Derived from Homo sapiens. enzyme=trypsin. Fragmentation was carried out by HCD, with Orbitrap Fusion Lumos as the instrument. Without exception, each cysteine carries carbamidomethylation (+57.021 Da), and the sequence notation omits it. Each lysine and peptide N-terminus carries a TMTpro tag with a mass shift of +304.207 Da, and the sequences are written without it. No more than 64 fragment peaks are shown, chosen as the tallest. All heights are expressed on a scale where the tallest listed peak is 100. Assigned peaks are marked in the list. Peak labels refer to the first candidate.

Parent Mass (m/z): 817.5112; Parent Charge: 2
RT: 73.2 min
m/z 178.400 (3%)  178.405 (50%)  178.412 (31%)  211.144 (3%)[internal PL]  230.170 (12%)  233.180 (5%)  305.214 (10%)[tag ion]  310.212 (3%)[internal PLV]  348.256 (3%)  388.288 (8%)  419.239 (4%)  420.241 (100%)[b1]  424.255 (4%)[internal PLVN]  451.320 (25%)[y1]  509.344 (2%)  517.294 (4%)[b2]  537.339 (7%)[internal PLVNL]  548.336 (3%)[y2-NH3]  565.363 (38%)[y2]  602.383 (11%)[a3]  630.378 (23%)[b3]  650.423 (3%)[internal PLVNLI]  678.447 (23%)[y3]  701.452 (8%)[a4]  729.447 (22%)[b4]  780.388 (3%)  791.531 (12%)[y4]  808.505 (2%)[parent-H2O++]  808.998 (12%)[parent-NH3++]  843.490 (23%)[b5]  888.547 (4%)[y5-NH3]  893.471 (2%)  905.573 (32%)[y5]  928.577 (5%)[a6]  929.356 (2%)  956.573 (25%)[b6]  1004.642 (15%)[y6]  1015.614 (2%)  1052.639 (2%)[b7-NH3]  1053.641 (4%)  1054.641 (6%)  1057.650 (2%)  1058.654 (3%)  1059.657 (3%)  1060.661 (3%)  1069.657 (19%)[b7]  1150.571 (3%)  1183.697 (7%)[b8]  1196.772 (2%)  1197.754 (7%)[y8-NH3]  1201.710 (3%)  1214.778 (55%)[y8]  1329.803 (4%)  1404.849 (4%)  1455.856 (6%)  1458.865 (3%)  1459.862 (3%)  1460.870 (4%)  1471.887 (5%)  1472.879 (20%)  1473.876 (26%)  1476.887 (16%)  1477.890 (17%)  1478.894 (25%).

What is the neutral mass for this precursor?
1633.008 Da, found by subtracting 1.00728 from the m/z and multiplying the difference by 2.

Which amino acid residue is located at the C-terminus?
That is lysine (K).

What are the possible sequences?
DPLVNLINK
Reliability: very high

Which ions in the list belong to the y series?
y1, y2, y3, y4, y5, y6 and y8.

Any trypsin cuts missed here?
Missed sites: 0.